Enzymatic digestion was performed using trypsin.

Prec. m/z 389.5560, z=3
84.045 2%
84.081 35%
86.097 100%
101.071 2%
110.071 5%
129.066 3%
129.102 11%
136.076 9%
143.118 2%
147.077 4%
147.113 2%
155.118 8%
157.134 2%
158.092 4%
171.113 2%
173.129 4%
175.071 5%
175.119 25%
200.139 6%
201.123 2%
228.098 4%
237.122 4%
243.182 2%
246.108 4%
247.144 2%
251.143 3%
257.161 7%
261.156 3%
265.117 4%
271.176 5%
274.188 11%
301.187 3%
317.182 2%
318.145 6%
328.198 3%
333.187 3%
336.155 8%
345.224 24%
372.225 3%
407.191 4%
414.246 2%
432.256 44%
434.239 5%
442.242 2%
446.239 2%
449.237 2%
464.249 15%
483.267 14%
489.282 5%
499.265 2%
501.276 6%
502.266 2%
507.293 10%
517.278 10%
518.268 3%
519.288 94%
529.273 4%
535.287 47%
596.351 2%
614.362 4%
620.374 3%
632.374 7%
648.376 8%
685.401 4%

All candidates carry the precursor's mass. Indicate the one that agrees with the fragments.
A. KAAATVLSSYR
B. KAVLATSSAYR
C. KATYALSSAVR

Answer C: KATYALSSAVR. Series b and y, matched ions: 3 for A, 2 for B and 11 for C.

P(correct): 99%
Identified fragments: immonium K-NH3 at 84.08 | immonium L/I at 86.10 | immonium Y at 136.08 | AV-CO internal at 143.12 | SS-CO internal at 147.08 | y1-NH3 at 158.09 | AV internal at 171.11 | LS-CO internal at 173.13 | SS internal at 175.07 | y1 at 175.12 | b2 at 200.14 | LS internal at 201.12 | SSA-H2O internal at 228.10 | TY-CO internal at 237.12 | SSA internal at 246.11 | y5-H2O++ at 251.14 | y2-NH3 at 257.16 | TY internal at 265.12 | y2 at 274.19 | b3 at 301.19 | ATY-H2O internal at 318.15 | y3-NH3 at 328.20 | ATY internal at 336.16 | y3 at 345.22 | ATYA internal at 407.19 | y4-H2O at 414.25 | y4 at 432.26 | b4-H2O at 446.24 | TYAL internal at 449.24 | b4 at 464.25 | y5-H2O at 501.28 | y5-NH3 at 502.27 | a5 at 507.29 | b5-H2O at 517.28 | y5 at 519.29 | b5 at 535.29 | y6-H2O at 614.36 | a6 at 620.37 | y6 at 632.37 | b6 at 648.38 | y7-H2O at 685.40